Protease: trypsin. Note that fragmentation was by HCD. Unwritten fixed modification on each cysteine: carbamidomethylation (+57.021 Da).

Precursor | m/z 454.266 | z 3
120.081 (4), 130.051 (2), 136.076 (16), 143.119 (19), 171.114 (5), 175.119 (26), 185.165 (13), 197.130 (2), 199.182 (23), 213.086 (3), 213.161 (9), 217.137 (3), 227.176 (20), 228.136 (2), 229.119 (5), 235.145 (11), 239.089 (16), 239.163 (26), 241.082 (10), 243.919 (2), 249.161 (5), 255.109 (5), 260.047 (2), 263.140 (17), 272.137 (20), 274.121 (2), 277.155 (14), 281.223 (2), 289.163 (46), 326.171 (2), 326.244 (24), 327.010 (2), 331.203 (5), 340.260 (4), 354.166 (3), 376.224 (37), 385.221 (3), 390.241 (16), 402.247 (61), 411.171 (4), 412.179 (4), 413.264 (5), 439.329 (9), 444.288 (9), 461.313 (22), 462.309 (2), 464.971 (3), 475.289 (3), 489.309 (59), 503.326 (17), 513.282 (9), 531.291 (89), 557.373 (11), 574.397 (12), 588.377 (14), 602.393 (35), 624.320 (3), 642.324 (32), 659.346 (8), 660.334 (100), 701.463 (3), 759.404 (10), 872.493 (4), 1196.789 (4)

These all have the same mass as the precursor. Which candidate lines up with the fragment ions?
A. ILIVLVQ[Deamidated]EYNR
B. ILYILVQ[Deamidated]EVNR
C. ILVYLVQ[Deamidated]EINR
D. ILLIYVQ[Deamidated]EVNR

ILVYLVQ[Deamidated]EINR, labeled C. Match counts for b and y ions: 5 for A, 5 for B, 12 for C and 4 for D.

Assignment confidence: 99%
Fragment ions:
m/z 136.08: immonium Y
m/z 175.12: y1
m/z 185.17: internal LV-28
m/z 199.18: a2
m/z 213.16: internal LV
m/z 227.18: b2
m/z 228.14: internal IN
m/z 229.12: internal VQ[Deamidated]
m/z 235.15: internal VY-28
m/z 249.16: internal YL-28
m/z 263.14: internal VY
m/z 272.14: y2-17
m/z 277.16: internal YL
m/z 289.16: y2
m/z 326.24: b3
m/z 376.22: internal LVY
m/z 385.22: y3-17
m/z 402.25: y3
m/z 461.31: a4
m/z 489.31: b4
m/z 513.28: y4-18
m/z 531.29: y4
m/z 574.40: a5
m/z 602.39: b5
m/z 642.32: y5-18
m/z 660.33: y5
m/z 701.46: b6
m/z 759.40: y6
m/z 872.49: y7